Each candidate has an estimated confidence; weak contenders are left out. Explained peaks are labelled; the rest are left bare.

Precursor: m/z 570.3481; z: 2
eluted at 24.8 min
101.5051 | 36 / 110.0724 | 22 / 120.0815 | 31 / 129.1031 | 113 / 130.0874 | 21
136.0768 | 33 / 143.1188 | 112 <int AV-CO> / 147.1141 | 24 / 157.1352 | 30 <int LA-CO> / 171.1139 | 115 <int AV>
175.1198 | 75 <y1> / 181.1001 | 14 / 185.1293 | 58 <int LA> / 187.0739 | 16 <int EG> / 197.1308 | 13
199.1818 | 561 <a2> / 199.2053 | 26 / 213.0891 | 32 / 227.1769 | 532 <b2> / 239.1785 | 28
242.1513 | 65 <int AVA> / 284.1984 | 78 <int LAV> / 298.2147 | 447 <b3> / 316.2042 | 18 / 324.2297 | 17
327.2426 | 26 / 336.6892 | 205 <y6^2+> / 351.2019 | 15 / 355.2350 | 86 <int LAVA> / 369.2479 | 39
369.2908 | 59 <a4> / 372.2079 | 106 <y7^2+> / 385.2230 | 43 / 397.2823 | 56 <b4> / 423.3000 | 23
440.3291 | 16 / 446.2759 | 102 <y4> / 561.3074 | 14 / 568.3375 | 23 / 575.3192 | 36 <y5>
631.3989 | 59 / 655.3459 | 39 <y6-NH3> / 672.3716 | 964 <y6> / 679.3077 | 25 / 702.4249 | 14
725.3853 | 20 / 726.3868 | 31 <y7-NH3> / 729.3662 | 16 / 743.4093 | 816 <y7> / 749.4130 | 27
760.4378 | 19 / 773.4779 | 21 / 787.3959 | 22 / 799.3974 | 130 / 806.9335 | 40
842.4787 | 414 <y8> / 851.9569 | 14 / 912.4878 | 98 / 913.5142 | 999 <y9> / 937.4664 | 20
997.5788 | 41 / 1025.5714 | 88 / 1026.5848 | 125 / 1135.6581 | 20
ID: LLAVAPEGLTR, probability 99%
Mods: none | Theoretical neutral mass: 1138.6710 Da | Measured neutral mass: 1138.682 Da

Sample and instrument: Experimental condition: material: cells; genotype: wild type; treatment: electron donor: ethanol; dose: 20 mM; medium: sulfate basal medium with cobalt and vitamin B12; time: mid-exponential phase. Proteolysis was carried out with trypsin. MS/MS on Orbitrap Exploris 480, fragmentation by HCD.